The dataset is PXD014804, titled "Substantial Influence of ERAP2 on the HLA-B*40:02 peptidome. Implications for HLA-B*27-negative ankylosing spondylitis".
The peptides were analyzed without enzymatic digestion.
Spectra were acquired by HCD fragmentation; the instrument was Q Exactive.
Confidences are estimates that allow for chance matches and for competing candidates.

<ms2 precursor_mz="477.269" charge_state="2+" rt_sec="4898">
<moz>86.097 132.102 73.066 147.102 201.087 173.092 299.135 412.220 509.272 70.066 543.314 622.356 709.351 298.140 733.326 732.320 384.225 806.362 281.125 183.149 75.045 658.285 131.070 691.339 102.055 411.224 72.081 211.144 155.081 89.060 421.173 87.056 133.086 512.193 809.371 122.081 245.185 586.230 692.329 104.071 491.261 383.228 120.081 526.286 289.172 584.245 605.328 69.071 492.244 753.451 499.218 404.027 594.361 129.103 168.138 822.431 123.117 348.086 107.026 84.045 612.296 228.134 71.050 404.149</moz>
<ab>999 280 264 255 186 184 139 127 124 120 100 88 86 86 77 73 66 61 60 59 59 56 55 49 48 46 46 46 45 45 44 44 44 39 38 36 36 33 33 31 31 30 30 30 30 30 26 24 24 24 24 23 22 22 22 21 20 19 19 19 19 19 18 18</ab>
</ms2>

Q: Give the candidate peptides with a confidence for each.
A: AEPLPSNIL
ID confidence: 99%

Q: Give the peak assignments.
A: 70.07 immonium P | 84.05 immonium E-H2O | 86.10 immonium L/I | 87.06 immonium N | 102.06 immonium E | 132.10 y1 | 173.09 a2 | 183.15 internal PL-CO | 201.09 b2 | 211.14 internal PL | 228.13 internal NI | 245.19 y2 | 281.13 internal PSN-H2O | 298.14 b3 | 299.14 internal PSN | 383.23 a4 | 411.22 b4 | 412.22 internal LPSN | 509.27 internal PLPSN | 526.29 y5-NH3 | 543.31 y5 | 622.36 internal PLPSNI | 691.34 b7-H2O | 692.33 b7-NH3 | 709.35 b7 | 753.45 y7 | 822.43 b8

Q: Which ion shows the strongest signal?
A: The identity of the m/z 86.097 peak is immonium L/I: the immonium ion of leucine or isoleucine.

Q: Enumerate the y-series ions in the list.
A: y1, y2, y5 and y7.

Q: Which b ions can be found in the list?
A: b2, b3, b4, b7 and b8.

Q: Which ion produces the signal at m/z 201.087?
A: Identity of m/z 201.087: b2 - the first 2 residues (AE), charge 1+.